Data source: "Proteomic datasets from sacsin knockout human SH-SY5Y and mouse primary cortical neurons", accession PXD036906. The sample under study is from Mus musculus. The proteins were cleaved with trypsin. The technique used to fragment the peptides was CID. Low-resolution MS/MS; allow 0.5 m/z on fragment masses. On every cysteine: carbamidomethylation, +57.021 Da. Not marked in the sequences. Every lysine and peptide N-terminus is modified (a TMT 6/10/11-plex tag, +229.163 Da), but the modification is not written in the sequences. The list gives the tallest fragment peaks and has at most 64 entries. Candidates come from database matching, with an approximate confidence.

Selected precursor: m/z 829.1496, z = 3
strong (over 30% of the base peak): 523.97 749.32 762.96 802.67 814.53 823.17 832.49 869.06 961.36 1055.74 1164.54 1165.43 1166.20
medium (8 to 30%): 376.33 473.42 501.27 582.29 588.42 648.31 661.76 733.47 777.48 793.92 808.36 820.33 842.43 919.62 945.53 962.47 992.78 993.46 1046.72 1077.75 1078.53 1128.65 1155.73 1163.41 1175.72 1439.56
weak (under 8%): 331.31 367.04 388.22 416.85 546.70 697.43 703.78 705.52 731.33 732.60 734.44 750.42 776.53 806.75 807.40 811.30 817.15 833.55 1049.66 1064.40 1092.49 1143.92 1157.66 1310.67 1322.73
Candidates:
1) TGLFTPDMAFETIVKK | very strong, 99%
Monoisotopic mass: 2484.4271 Da
Intensity explained: 64%
Bonds covered: 15 of 15
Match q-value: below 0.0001
Taxon: Mus musculus
Observed mass: 2484.427 Da
Stretches of unproven order: none
Peaks accounted for: 376.33 = y1 | 733.47 = y2 | 832.49 = y3 | 416.85 = y3++ | 945.53 = y4 | 473.42 = y4++ | 1046.72 = y5 | 523.97 = y5++ | 1175.72 = y6 | 588.42 = y6++ | 1322.73 = y7 | 661.76 = y7++ | 697.43 = y8++ | 762.96 = y9++ | 820.33 = y10++ | 869.06 = y11++ | 919.62 = y12++ | 993.46 = y13++ | 1049.66 = y14++ | 1078.53 = y15++ | 331.31 = b1 | 388.22 = b2 | 501.27 = b3 | 648.31 = b4 | 749.32 = b5 | 961.36 = b7 | 1092.49 = b8 | 546.70 = b8++ | 1163.41 = b9 | 582.29 = b9++ | 1310.67 = b10 | 1439.56 = b11 | 1055.74 = b15++ | 814.53 = y3-H2O | 1157.66 = y6-H2O | 731.33 = b5-H2O | 823.17 = precursor-H2O+++ | 734.44 = y2 isotope | 750.42 = b5 isotope | 833.55 = y3 isotope | 962.47 = b7 isotope